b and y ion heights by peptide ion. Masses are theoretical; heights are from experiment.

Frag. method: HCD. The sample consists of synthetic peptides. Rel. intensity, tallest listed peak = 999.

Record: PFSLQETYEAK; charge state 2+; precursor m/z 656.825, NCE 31
	(147.11,140) "y1"
	(218.15,220) "y2"
	(245.13,430) "b2"
	(332.16,320) "b3"
	(347.19,70) "y3"
	(445.24,60) "b4"
	(510.26,130) "y4"
	(573.30,60) "b5"
	(611.30,200) "y5"
	(702.35,60) "b6"
	(740.35,250) "y6"
	(803.39,40) "b7"
	(868.40,320) "y7"
	(966.46,20) "b8"
	(981.49,240) "y8"
	(1068.52,999) "y9"
	(1095.50,30) "b9"
	(1215.59,410) "y10"

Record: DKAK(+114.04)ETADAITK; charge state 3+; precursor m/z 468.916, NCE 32
	(147.11,440) "y1"
	(244.13,220) "b2"
	(248.16,829) "y2"
	(279.16,80) "b4^2"
	(315.17,370) "b3"
	(343.68,50) "b5^2"
	(360.20,40) "y7^2"
	(361.24,250) "y3"
	(394.20,40) "b6^2"
	(432.28,490) "y4"
	(487.23,40) "b8^2"
	(547.31,999) "y5"
	(557.30,150) "b4"
	(581.31,50) "y10^2"
	(618.35,829) "y6"
	(686.35,170) "b5"
	(719.39,639) "y7"
	(848.44,310) "y8"
	(973.46,40) "b8"

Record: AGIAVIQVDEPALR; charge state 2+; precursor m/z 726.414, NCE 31
	(175.12,60) "y1"
	(242.15,500) "b3"
	(288.20,20) "y2"
	(313.19,699) "b4"
	(412.26,579) "b5"
	(456.29,320) "y4"
	(464.25,30) "y8^2"
	(520.79,40) "y9^2"
	(525.34,130) "b6"
	(585.34,330) "y5"
	(605.84,10) "y11^2"
	(653.40,50) "b7"
	(700.36,410) "y6"
	(752.47,30) "b8"
	(799.43,460) "y7"
	(867.49,20) "b9"
	(927.49,849) "y8"
	(1040.57,999) "y9"
	(1139.64,300) "y10"
	(1210.68,120) "y11"

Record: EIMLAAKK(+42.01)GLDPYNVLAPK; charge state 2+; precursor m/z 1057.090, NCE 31
	(147.11,140) "y1"
	(243.13,410) "b2"
	(244.17,999) "y2"
	(315.20,340) "y3"
	(374.17,480) "b3"
	(428.29,150) "y4"
	(487.26,180) "b4"
	(527.36,60) "y5"
	(558.30,210) "b5"
	(606.84,20) "b11^2"
	(629.33,120) "b6"
	(641.40,20) "y6"
	(742.93,90) "y13^2"
	(757.43,30) "b7"
	(778.45,70) "y14^2"
	(793.92,20) "b14^2"
	(843.45,160) "b15^2"
	(870.51,60) "y16^2"
	(901.51,629) "y8"
	(927.53,270) "b8"
	(936.03,20) "y17^2"
	(984.55,60) "b9"
	(1016.54,110) "y9"
	(1097.64,70) "b10"
	(1129.63,70) "y10"
	(1186.65,300) "y11"
	(1212.67,370) "b11"
	(1356.75,190) "y12"
	(1484.85,80) "y13"
	(1555.88,60) "y14"
	(1586.82,20) "b14"
	(1626.92,50) "y15"
	(1870.01,20) "b17"

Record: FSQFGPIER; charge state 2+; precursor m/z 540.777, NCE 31
	(175.12,130) "y1"
	(235.11,110) "b2"
	(257.65,80) "y4^2"
	(286.16,50) "y5^2"
	(363.17,110) "b3"
	(514.30,220) "y4"
	(571.32,929) "y5"
	(718.39,999) "y6"
	(846.45,310) "y7"
	(933.48,280) "y8"